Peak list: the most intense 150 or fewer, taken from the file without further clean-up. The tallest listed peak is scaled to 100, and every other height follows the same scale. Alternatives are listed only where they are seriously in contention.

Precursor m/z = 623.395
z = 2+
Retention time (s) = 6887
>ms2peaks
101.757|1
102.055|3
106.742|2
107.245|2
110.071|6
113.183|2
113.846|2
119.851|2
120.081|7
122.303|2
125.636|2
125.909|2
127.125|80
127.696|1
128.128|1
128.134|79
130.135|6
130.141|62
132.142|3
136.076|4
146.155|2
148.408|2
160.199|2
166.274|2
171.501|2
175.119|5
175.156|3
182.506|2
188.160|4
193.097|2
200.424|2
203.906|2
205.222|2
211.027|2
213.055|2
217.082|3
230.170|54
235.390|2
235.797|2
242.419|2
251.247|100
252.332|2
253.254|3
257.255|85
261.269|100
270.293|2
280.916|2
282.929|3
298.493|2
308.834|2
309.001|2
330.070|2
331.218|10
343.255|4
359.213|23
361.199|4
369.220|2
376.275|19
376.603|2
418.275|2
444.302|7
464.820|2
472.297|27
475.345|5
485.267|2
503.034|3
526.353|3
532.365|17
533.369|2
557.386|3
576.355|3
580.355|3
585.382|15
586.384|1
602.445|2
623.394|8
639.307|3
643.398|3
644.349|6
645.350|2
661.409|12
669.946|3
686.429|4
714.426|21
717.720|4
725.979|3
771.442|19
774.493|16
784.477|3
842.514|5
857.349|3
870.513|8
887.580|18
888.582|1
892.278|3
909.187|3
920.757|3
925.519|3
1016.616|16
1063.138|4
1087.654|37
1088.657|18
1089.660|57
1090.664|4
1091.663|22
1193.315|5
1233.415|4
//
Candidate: [TMT6plex]-ELLEGVK[TMT6plex] (0.99)
Molecular formula: C51[13C]8H102N10[15N]2O16
Theoretical neutral mass: 1244.7746 Da
Protein: Tetraspanin (MGAL_10B020268, A0A8B6F9D7)
Location: 116-122
Species: Mytilus galloprovincialis
Neutral mass: 1244.775 Da
Order not fixed by the main ion series: none
Ions assigned: {"102.055": "E immonium", "127.125": "reporter", "128.128": "reporter", "128.134": "reporter", "130.135": "reporter", "130.141": "reporter", "230.170": "cleaved tag", "331.218": "a1", "359.213": "b1", "376.275": "y1", "444.302": "a2", "472.297": "b2", "475.345": "y2", "532.365": "y3", "533.369": "y3 isotope", "557.386": "a3", "585.382": "b3", "586.384": "b3 isotope", "623.394": "prec++", "643.398": "y4-H2O", "661.409": "y4", "686.429": "a4", "714.426": "b4", "771.442": "b5", "774.493": "y5", "842.514": "a6", "870.513": "b6", "887.580": "y6", "888.582": "y6 isotope"}

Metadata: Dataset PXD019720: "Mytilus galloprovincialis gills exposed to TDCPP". In terms of species, the sample is from Mytilus galloprovincialis. Sample conditions: run type: fraction series; material: gills; mixed conditions: control, solvent control (acetone) and TDCPP 10 µg/L at 7 and 28 days; extract: high pH reversed-phase peptide fraction; fraction: fraction 4. Digestion of the proteins employed trypsin. Mass spectrometer: LTQ Orbitrap Elite.